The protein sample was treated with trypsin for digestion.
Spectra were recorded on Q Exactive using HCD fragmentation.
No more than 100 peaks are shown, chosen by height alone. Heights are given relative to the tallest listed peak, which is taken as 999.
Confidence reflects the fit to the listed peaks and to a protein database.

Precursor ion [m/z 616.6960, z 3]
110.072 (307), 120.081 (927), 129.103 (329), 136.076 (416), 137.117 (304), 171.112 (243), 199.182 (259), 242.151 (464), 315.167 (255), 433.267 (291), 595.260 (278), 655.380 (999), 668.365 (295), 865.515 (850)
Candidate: LQVTNVLSQPLTQATVK[+8.0142] (0.60)
Peak labels: 137.117 = y1-H2O, 242.151 = b2, 315.167 = internal VTN, 433.267 = y8++, 655.380 = b6, 865.515 = y8